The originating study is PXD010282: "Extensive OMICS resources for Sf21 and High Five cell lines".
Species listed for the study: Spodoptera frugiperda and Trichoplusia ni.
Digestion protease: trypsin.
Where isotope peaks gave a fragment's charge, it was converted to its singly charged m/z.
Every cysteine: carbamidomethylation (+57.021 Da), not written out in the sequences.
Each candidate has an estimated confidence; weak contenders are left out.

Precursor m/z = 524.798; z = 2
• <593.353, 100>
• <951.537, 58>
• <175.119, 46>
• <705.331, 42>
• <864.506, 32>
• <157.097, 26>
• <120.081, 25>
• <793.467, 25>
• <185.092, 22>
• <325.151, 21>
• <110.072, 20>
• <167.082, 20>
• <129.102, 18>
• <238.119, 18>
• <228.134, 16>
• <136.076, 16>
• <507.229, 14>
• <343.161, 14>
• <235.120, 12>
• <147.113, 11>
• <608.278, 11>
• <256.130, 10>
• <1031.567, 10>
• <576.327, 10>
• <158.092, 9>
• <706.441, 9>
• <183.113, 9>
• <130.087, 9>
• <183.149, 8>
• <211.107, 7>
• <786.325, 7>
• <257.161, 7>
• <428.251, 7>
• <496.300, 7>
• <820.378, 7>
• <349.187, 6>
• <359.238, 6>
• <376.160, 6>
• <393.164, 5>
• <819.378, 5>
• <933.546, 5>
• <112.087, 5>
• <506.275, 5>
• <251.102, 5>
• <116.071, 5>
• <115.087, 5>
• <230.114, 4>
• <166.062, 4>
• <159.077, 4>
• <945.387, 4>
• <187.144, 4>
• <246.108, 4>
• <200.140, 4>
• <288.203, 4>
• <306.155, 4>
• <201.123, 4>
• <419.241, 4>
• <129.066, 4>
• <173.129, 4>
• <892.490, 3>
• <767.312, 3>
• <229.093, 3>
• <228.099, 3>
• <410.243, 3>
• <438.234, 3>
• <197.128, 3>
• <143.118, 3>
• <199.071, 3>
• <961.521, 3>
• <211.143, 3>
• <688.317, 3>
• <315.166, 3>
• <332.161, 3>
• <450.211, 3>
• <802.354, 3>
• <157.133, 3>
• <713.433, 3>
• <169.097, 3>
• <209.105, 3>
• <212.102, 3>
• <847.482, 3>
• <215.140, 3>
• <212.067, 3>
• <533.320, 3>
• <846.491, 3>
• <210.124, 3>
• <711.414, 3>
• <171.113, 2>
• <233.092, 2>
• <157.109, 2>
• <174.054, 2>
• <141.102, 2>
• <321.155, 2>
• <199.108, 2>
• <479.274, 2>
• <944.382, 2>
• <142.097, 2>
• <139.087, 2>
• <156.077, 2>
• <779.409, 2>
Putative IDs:
1. PSASLPHALR, probability 0.99
Mods: none
Calculated monoisotopic mass: 1047.5825 Da
Explained intensity: 61%
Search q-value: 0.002
Source protein: Elongation factor 1-beta' (LOC118271654, A0A2H1WH12)
Location: 45-54
Protein's organism: Spodoptera frugiperda
Precursor neutral mass: 1047.581 Da
Order not fixed by the main ion series: none
Labelled peaks:
* 110.072 = imm(H)
* 112.087 = imm(R-NH3)
* 157.097 = a2+
* 157.109 = y1-H2O+
* 158.092 = y1-NH3+
* 159.077 = internal SA
* 167.082 = b2-H2O+
* 173.129 = internal SL-CO
* 175.119 = y1+
* 183.113 = internal SL-H2O
* 183.149 = internal LP-CO
* 185.092 = b2+
* 201.123 = internal SL
* 209.105 = internal HA
* 211.143 = internal LP
* 228.099 = internal SAS-H2O
* 228.134 = a3+
* 235.120 = internal PH
* 238.119 = b3-H2O+
* 246.108 = internal SAS
* 256.130 = b3+
* 288.203 = y2+
* 306.155 = internal PHA
* 315.166 = a4+
* 325.151 = b4-H2O+
* 343.161 = b4+
* 359.238 = y3+
* 419.241 = internal LPHA
* 438.234 = b5-H2O+
* 479.274 = y4-NH3+
* 496.300 = y4+
* 576.327 = y5-NH3+
* 593.353 = y5+
* 706.441 = y6+
* 793.467 = y7+
* 846.491 = y8-H2O+
* 847.482 = y8-NH3+
* 864.506 = y8+
* 951.537 = y9+